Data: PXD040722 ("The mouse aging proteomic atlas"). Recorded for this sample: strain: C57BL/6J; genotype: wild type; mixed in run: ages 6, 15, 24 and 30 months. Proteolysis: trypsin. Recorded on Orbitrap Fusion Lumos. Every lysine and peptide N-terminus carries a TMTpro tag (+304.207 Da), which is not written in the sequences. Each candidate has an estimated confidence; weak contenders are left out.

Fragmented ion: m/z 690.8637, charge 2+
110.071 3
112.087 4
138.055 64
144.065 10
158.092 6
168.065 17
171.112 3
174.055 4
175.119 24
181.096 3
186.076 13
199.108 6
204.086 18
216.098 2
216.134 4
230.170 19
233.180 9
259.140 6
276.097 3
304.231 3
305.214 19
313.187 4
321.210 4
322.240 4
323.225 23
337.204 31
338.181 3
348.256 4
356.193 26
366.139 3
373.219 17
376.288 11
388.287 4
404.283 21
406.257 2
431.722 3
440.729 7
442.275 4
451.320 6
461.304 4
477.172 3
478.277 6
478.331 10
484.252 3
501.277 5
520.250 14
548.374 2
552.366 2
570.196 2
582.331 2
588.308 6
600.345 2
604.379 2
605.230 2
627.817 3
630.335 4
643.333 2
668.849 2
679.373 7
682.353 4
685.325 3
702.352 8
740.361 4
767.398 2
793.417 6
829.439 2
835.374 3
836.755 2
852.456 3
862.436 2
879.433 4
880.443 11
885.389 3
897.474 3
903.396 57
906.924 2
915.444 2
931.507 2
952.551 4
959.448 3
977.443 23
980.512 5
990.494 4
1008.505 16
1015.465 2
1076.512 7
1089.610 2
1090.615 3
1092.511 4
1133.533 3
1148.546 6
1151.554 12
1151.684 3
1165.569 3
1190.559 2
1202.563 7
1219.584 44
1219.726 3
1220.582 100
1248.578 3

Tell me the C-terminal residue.
Arginine, i.e. R.

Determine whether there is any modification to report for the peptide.
Yes. Modification(s): dioxidation on W3.

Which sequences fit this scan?
VGW(+31.99)NSQPTR
Confidence in the match: strong, 90%

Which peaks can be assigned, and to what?
112.09 (R-NH3 immonium); 158.09 (y1-NH3); 175.12 (y1); 259.14 (y2-NH3); 305.21 (intact tag); 356.19 (y3-NH3); 373.22 (y3); 376.29 (a1); 404.28 (b1); 461.30 (b2); 477.17 (int(GW(+31.99)NS)); 484.25 (y4-NH3); 501.28 (y4); 588.31 (y5); 679.37 (b3); 682.35 (p-NH3++); 685.33 (y6-NH3); 702.35 (y6); 793.42 (b4); 852.46 (a5); 862.44 (b5-H2O); 880.44 (b5); 903.40 (y7-NH3); 977.44 (y8); 980.51 (a6); 990.49 (b6-H2O); 1008.51 (b6)

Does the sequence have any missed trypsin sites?
Missed sites: 0.

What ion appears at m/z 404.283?
The peak at m/z 404.283 is b1: the first residue (V), charge 1+.

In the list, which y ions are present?
y1, y3, y4, y5, y6 and y8.